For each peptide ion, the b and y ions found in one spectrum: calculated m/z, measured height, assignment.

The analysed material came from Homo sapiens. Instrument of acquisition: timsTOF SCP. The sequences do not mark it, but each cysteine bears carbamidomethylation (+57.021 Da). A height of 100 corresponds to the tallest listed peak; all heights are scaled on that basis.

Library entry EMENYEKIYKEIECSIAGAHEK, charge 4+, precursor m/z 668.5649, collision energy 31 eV
306.659 / 38 [y6++]
363.201 / 35 [y7++]
413.214 / 32 [y3]
484.251 / 25 [y4]
486.732 / 68 [y9++]
504.176 / 35 [b4]
519.234 / 15 [b8++]
541.273 / 100 [y5]
607.795 / 45 [y11++]
612.310 / 89 [y6]
664.813 / 55 [b10++]
672.317 / 60 [y12++]
725.394 / 86 [y7]
812.426 / 35 [y8]
817.896 / 30 [y14++]
1003.007 / 74 [y17++]
1271.601 / 15 [y21++]

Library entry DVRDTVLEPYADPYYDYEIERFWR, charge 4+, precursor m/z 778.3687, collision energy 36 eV
332.688 / 4 [y4++]
343.677 / 35 [b6++]
361.198 / 22 [y2]
371.204 / 28 [b3]
397.209 / 19 [y5++]
400.219 / 51 [b7++]
464.740 / 30 [b8++]
486.231 / 15 [b4]
508.267 / 13 [y3]
513.267 / 9 [b9++]
587.278 / 57 [b5]
599.804 / 52 [y8++]
630.317 / 26 [b11++]
657.317 / 30 [y9++]
664.368 / 25 [y4]
686.347 / 81 [b6]
687.830 / 36 [b12++]
738.849 / 33 [y10++]
799.431 / 70 [b7]
820.381 / 73 [y11++]
868.907 / 100 [y12++]
906.494 / 17 [y6]
926.420 / 36 [y13++]
928.473 / 63 [b8]
961.939 / 31 [y14++]
1035.537 / 12 [y7]
1043.471 / 28 [y15++]
1091.997 / 39 [y16++]
1156.518 / 42 [y17++]
1188.589 / 32 [b10]
1374.654 / 4 [b12]

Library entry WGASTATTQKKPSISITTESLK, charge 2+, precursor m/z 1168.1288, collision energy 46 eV
574.262 / 38 [b6]
577.319 / 100 [y5]
678.367 / 64 [y6]
991.567 / 80 [y9]
1032.511 / 32 [b10]
1175.652 / 67 [y11]

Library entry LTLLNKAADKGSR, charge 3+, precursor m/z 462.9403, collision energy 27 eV
215.139 / 28 [b2]
281.651 / 35 [y5++]
319.172 / 33 [y3]
328.223 / 26 [b3]
416.735 / 56 [y8++]
447.267 / 78 [y4]
473.757 / 82 [y9++]
530.299 / 61 [y10++]
562.294 / 14 [y5]
586.841 / 46 [y11++]
633.331 / 49 [y6]
637.365 / 5 [y12++]
683.445 / 43 [b6]
704.369 / 100 [y7]
832.464 / 13 [y8]
946.506 / 13 [y9]

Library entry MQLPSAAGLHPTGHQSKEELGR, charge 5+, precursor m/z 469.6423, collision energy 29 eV
232.140 / 37 [y2]
260.106 / 38 [b2]
345.224 / 100 [y3]
366.206 / 53 [y6++]
373.190 / 54 [b3]
470.243 / 45 [b4]
474.267 / 53 [y4]
542.281 / 63 [y9++]
557.275 / 26 [b5]
570.791 / 72 [y10++]
603.310 / 47 [y5]
621.315 / 61 [y11++]
631.322 / 36 [b13++]
669.842 / 53 [y12++]
731.405 / 47 [y6]
794.913 / 8 [y14++]
818.437 / 19 [y7]
858.942 / 40 [y16++]
937.977 / 43 [y18++]
946.495 / 35 [y8]
1338.676 / 30 [y12]

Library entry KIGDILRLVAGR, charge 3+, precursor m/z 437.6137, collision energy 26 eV
303.178 / 25 [y3]
336.219 / 36 [y6++]
392.761 / 24 [y7++]
402.246 / 60 [y4]
449.303 / 100 [y8++]
515.330 / 49 [y5]
527.319 / 44 [b5]
535.327 / 58 [y10++]
591.870 / 69 [y11++]

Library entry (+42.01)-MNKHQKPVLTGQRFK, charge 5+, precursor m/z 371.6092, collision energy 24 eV
294.181 / 41 [y2]
368.709 / 100 [y6++]
450.282 / 52 [y3]
503.269 / 77 [b8++]
578.341 / 24 [y4]
635.362 / 31 [y5]
736.410 / 44 [y6]
809.409 / 7 [b6]
849.494 / 52 [y7]

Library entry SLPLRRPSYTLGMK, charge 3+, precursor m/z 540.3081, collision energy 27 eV
278.153 / 46 [y2]
335.175 / 30 [y3]
362.235 / 100 [b6++]
549.307 / 8 [y5]
586.333 / 98 [b10++]
642.875 / 65 [b11++]
661.374 / 49 [y11++]
671.385 / 52 [b12++]
709.900 / 59 [y12++]
736.906 / 87 [b13++]

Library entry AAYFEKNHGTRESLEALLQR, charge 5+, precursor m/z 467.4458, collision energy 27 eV
303.178 / 100 [y2]
306.145 / 21 [b3]
416.262 / 28 [y3]
453.213 / 17 [b4]
529.346 / 17 [y4]
582.256 / 30 [b5]
600.383 / 36 [y5]
638.315 / 27 [b11++]
658.370 / 15 [y11++]
686.881 / 4 [y12++]
710.351 / 33 [b6]
729.425 / 8 [y6]
746.352 / 38 [b13++]
824.394 / 5 [b7]
842.509 / 10 [y7]
867.416 / 37 [b15++]
902.934 / 29 [b16++]
1018.474 / 14 [b9]

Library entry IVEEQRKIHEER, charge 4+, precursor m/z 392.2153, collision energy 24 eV
285.635 / 100 [y4++]
304.162 / 39 [y2]
342.177 / 32 [y5++]
406.225 / 74 [y6++]
433.204 / 46 [y3]
548.305 / 24 [y8++]
570.263 / 35 [y4]
612.826 / 65 [y9++]
677.347 / 69 [y10++]
811.442 / 16 [y6]

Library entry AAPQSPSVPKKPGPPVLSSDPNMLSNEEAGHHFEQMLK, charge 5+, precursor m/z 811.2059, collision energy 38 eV
260.197 / 57 [y2]
368.193 / 26 [b4]
455.225 / 47 [b5]
519.296 / 19 [y4]
599.295 / 78 [y10++]
639.310 / 54 [b7]
648.339 / 21 [y5]
663.817 / 69 [y11++]
728.338 / 41 [y12++]
738.378 / 20 [b8]
785.359 / 100 [y13++]
795.407 / 41 [y6]
828.875 / 99 [y14++]
885.417 / 76 [y15++]
950.938 / 55 [y16++]
971.026 / 53 [b20++]
1056.485 / 44 [y18++]
1091.621 / 33 [b11]

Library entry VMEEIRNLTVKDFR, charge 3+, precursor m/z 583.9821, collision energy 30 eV
283.158 / 44 [y4++]
322.187 / 100 [y2]
383.216 / 35 [y6++]
437.214 / 46 [y3]
439.758 / 44 [y7++]
489.201 / 36 [b4]
543.784 / 34 [b9++]
565.309 / 39 [y4]
602.285 / 13 [b5]
631.372 / 12 [y10++]
664.378 / 20 [y5]
695.894 / 48 [y11++]
714.879 / 15 [b12++]
760.415 / 44 [y12++]
765.425 / 15 [y6]
825.935 / 20 [y13++]
872.429 / 24 [b7]
878.509 / 10 [y7]
985.514 / 16 [b8]